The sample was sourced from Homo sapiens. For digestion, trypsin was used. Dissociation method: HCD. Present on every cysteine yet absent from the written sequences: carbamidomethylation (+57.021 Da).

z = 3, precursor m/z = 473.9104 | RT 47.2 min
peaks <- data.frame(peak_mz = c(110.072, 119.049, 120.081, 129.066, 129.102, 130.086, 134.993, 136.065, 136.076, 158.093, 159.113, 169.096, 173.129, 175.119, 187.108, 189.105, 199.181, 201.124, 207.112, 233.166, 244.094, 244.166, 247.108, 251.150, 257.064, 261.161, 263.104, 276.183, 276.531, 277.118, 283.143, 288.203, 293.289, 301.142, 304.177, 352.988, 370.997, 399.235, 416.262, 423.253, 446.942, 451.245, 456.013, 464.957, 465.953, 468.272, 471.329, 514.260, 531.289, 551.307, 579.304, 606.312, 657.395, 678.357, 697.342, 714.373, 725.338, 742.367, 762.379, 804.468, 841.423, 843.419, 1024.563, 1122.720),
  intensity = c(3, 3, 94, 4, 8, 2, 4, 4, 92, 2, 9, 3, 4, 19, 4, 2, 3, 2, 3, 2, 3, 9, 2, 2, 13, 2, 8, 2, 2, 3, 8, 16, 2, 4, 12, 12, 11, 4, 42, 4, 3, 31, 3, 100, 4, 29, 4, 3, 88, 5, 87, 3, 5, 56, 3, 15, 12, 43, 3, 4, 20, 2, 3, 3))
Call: RFFQYFDQLR
Certainty: confident
Lower-ranked matches: none
Modifications: none; Elemental formula: C68H94N18O16; Monoisotopic mass: 1418.7095 Da; Cleavages seen: 8 of 9; From protein: DET1 homolog (DET1, Q7L5Y6); Species: Homo sapiens; Observed mass: 1418.709 Da; Residues whose order the peaks leave open: R1-F2
What each peak is:
imm(F) 120.081
imm(Y) 136.076
y4 531.289
b4 579.304
y5 678.357
b5 742.367
y3 416.262
b3 451.245
y6 841.423
y1 175.119
y2 288.203
a5 714.373
b2 304.177
b5-NH3 725.338
int(FD) 263.104
a4 551.307
y3-NH3 399.235
a3 423.253
int(DQ) 244.094
y4-NH3 514.260
a2 276.183
y1-NH3 158.093